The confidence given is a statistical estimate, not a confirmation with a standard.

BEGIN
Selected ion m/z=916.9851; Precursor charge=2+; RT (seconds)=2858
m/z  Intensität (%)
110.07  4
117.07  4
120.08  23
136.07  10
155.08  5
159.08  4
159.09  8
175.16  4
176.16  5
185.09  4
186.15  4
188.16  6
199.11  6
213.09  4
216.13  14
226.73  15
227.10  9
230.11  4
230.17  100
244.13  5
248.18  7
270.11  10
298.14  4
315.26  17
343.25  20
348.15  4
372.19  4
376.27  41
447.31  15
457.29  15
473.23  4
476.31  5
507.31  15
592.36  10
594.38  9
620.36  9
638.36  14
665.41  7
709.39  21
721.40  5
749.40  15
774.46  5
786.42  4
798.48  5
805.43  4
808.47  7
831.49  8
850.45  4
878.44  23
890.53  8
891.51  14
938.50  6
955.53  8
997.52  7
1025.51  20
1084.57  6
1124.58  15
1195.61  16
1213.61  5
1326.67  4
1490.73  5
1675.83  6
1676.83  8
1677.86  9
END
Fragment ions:
376.27  y1 +K[TMT6plex]
507.31  y2 +M
638.36  y3 +M
709.39  y4 +A
808.47  y5 +V
955.53  y6 +F
1084.57  y7 +E
1213.61  y8 +E
1490.73  y10 +NY
343.25  b1 +[TMT6plex]-I
457.29  b2 +N
620.36  b3 +Y
749.40  b4 +E
878.44  b5 +E
1025.51  b6 +F
1124.58  b7 +V
1195.61  b8 +A
1326.67  b9 +M
938.50  y6-NH3
315.26  a1
592.36  a3
721.40  a4
850.45  a5
997.52  a6
120.08  imm F
136.07  imm Y
230.17  tag ion
Peptide matches:
* [TMT6plex]-INYEEFVAMMK[TMT6plex], confident
PTMs: a TMT 6/10/11-plex tag on the N-terminus and a TMT 6/10/11-plex tag on K11
Formula: C78[13C]8H135N15[15N]2O22S2
Monoisotopic mass: 1831.9618 Da
Precursor mass error: -3.4 ppm
Backbone bonds with an ion: 10 of 10
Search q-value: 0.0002
Precursor neutral mass: 1831.956 Da
Residues whose order the peaks leave open: none

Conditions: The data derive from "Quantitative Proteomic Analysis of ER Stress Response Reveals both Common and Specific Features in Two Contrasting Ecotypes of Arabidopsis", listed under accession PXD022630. In terms of species, the sample is from Arabidopsis thaliana. The sample: material: whole seedlings. Proteins were subjected to digestion with trypsin. Recorded with HCD fragmentation (instrument: Q Exactive).